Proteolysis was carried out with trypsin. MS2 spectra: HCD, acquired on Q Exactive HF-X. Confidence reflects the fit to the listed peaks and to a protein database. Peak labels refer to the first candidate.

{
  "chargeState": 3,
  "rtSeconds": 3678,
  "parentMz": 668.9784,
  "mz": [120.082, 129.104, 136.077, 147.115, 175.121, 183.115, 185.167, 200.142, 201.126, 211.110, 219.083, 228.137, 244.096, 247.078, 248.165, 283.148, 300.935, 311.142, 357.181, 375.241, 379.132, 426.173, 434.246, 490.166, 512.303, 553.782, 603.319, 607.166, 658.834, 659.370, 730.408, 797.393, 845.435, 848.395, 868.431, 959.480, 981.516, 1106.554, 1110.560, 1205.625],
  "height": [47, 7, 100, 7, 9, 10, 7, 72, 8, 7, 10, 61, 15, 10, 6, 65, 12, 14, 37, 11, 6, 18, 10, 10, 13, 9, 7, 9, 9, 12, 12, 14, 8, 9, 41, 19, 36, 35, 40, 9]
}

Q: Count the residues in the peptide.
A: Residue count: 16.

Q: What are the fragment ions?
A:
175.121	y1 +R
375.241	y3 +TV
512.303	y4 +H
659.370	y5 +F
730.408	y6 +A
845.435	y7 +D
959.480	y8 +N
1106.554	y9 +F
553.782	y9++
1205.625	y10 +V
603.319	y10++
311.142	b2 +YF
426.173	b3 +D
658.834	y11-NH3++
283.148	a2
183.115	int. TV-H2O
201.126	int. TV
219.083	int. DM-CO
244.096	int. DQ
247.078	int. DM
490.166	int. DMDQ
120.082	immonium F
136.077	immonium Y

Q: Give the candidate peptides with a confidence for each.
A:
1) YFDMDQVFNDAFHTVR (0.99)
Likely co-fragmented peptide: NLEIAESFWTK [z=2] - y1 147.115, b2 228.137, y2 248.165, b3 357.181, y3 434.246, y6 797.393, y7 868.431, y8 981.516, y9 1110.560